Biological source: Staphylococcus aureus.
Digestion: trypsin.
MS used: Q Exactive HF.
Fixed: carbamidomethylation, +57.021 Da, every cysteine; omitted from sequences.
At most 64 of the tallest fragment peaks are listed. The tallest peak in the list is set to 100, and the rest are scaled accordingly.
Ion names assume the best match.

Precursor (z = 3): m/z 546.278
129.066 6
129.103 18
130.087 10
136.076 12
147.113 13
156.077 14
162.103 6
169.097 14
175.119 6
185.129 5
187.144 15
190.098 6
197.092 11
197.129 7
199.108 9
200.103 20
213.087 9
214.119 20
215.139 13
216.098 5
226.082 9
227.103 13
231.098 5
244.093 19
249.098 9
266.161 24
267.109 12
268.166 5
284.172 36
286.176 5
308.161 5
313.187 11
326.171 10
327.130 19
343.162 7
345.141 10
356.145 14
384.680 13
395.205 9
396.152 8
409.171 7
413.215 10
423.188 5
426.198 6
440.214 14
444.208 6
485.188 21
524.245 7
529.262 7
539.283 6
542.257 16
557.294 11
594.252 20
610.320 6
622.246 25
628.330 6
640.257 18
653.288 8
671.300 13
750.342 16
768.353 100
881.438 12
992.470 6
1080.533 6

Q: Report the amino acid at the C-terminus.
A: That is lysine (K).

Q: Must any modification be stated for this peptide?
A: Nope.

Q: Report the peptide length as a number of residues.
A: Peptide length = 14 residues.

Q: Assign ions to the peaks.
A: {"147.113": "y1", "284.172": "y2", "413.215": "y3", "542.257": "y4", "671.300": "y5", "768.353": "y6", "384.680": "y6++", "881.438": "y7", "1080.533": "y9", "214.119": "b2", "343.162": "b3", "444.208": "b4", "557.294": "b5", "628.330": "b6", "129.103": "y1-H2O", "130.087": "y1-NH3", "266.161": "y2-H2O", "395.205": "y3-H2O", "524.245": "y4-H2O", "653.288": "y5-H2O", "750.342": "y6-H2O", "992.470": "y8-NH3", "197.092": "b2-NH3", "426.198": "b4-H2O", "539.283": "b5-H2O", "610.320": "b6-H2O", "185.129": "int LA", "187.144": "int TL-CO", "197.129": "int TL-H2O", "199.108": "int PE-CO", "200.103": "int AQ", "213.087": "int ET-H2O", "215.139": "int TL", "216.098": "int NE-CO", "226.082": "int NE-H2O", "227.103": "int PE", "231.098": "int ET", "244.093": "int NE", "249.098": "int EH-H2O", "267.109": "int EH", "268.166": "int TLA-H2O", "286.176": "int TLA", "313.187": "int LAQ", "327.130": "int NET-H2O", "345.141": "int NET", "356.145": "int PEE", "396.152": "int EEH", "485.188": "int PEEE", "622.246": "int PEEEH"}

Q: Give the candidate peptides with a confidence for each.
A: VNETLAQIPEEEHK, 0.99

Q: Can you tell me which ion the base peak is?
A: The ion y6 accounts for m/z 768.353: the last 6 residues (PEEEHK), charge 1+.

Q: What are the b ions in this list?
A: b2, b3, b4, b5 and b6.